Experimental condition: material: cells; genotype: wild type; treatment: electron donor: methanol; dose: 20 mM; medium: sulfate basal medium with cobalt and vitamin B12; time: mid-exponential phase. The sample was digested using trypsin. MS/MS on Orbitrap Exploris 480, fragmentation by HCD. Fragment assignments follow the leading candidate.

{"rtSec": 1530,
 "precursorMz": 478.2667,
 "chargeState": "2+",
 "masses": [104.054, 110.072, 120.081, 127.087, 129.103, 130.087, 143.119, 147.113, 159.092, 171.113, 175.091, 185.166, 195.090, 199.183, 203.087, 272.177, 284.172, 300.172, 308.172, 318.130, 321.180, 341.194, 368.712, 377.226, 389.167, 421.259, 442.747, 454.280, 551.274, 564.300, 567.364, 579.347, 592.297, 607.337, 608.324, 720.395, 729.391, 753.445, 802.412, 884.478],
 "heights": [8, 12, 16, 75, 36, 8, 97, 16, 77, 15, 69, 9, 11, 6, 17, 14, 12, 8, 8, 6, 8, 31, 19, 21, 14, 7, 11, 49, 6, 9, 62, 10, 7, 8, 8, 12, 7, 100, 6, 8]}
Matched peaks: 147.113 is y1, 284.172 is y2, 341.194 is y3, 454.280 is y4, 567.364 is y5, 753.445 is y6, 377.226 is y6++, 884.478 is y7, 442.747 is y7++, 203.087 is b2, 389.167 is b3, 129.103 is y1-H2O, 130.087 is y1-NH3, 368.712 is y6-NH3++, 175.091 is a2, 143.119 is int. IG-CO, 171.113 is int. IG, 195.090 is int. GH, 272.177 is int. WL-CO, 300.172 is int. WL, 308.172 is int. IGH, 318.130 is int. MW, 421.259 is int. LIGH, 104.054 is imm(M), 110.072 is imm(H), 159.092 is imm(W)
Leading candidate: AMWLIGHK (confidence 99%)
Modifications: none | Formula: C45H70N12O9S | Precursor mass error: +8.3 ppm | Share of listed intensity explained: 80% | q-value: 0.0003 | Order not fixed by the main ion series: none